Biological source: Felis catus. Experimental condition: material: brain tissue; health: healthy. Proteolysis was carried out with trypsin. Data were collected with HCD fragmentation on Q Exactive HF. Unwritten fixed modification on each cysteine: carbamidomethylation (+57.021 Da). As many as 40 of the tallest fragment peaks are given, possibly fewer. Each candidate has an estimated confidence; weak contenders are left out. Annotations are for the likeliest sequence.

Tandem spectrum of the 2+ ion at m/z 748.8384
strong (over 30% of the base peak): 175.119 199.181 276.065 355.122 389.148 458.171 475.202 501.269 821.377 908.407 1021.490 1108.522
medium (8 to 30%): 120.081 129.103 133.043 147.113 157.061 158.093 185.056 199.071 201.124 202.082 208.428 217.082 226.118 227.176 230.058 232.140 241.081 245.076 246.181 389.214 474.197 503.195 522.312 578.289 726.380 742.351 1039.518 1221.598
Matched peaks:
175.119 → y1 +R
578.289 → y5
821.377 → y8 +GGE
908.407 → y9 +S
1021.490 → y10 +L
1108.522 → y11 +S
1221.598 → y12 +L
276.065 → b2 +CD
389.148 → b3 +L
158.093 → y1-NH3
458.171 → b4-H2O
133.043 → a1
201.124 → int. LS
202.082 → int. SGG
Candidates: {"CDLSLSGGETSSQR": "99%"}
Monoisotopic mass: 1495.6573 Da | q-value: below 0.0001 | Protein: Sugar phosphate phosphatase (ARMT1, A0ABI7Y3S6) | Position in protein: 195-208 | Taxon: Felis catus